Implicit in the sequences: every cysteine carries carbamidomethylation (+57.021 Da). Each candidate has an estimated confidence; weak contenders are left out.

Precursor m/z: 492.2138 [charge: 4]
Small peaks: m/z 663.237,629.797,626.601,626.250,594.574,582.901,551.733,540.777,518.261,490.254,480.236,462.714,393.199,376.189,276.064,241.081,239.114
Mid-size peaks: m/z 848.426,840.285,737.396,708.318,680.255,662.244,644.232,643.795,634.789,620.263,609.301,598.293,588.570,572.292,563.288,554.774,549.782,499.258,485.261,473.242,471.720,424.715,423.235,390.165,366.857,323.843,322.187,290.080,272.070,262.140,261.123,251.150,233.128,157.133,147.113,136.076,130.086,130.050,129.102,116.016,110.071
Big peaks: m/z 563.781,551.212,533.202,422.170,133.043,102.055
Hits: {"ALHTADKPYECEECDK": "probable, 85%"}
Formula: C81H124N22O31S2
Explained intensity: 76%
Cleavages seen: 12 of 15
Precursor neutral mass: 1964.826 Da
Order not fixed by the main ion series: A1-L2, A5-D6, P8-Y9
Fragment matches:
- Imm-E, 102.06
- Imm-H, 110.07
- y1-H2O, 129.10
- y1-NH3, 130.09
- Imm-C(cam), 133.04
- Imm-Y, 136.08
- y1, 147.11
- a2, 157.13
- int PY-CO, 233.13
- int HT, 239.11
- int LH, 251.15
- int PY, 261.12
- y2, 262.14
- int EC-H2O, 272.07
- int CD, 276.06
- int EC, 290.08
- b3, 322.19
- b10^3, 376.19
- int PYE, 390.17
- y3, 422.17
- b4, 423.24
- b9-H2O^2, 490.25
- b9^2, 499.26
- int KPYE, 518.26
- y4-H2O, 533.20
- y4, 551.21
- b10-H2O^2, 554.77
- b10^2, 563.78
- y14^3, 594.57
- b6, 609.30
- b11-H2O^2, 634.79
- b11^2, 643.80
- y5-H2O, 662.24
- y5-H2O iso1, 663.24
- y5, 680.26
- b12^2, 708.32
- b7, 737.40
- y6, 840.29

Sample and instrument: Data were collected with HCD fragmentation on Orbitrap Fusion ETD. Source: synthetic peptides.